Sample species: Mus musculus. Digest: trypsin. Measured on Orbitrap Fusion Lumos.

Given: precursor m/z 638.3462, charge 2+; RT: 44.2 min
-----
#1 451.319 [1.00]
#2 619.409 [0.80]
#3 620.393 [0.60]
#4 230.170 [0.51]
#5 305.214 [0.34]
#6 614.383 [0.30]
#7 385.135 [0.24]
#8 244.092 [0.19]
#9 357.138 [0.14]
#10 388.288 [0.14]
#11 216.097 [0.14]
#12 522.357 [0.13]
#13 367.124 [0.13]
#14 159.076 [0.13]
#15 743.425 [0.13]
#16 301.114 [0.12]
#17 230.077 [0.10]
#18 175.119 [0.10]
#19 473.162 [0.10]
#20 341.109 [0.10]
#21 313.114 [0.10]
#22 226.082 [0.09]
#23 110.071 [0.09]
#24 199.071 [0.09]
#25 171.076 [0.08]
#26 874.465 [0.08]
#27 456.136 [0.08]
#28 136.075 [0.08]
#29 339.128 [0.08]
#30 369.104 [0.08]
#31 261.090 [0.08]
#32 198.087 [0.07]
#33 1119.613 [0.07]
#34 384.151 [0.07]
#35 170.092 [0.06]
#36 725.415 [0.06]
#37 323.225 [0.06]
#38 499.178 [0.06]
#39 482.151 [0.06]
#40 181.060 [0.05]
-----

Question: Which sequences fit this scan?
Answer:
* NENDAIPAK[+304.2071] (confident)

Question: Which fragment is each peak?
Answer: 451.319: y1, 522.357: y2, 619.409: y3, 244.092: b2, 473.162: b4, 226.082: b2-H2O, 341.109: b3-NH3, 456.136: b4-NH3, 216.097: a2, 301.114: int. NDA, 305.214: whole tag

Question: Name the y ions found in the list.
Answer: y1, y2 and y3.

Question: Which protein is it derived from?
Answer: Afadin (Afdn, Q9QZQ1), residues 130 to 138.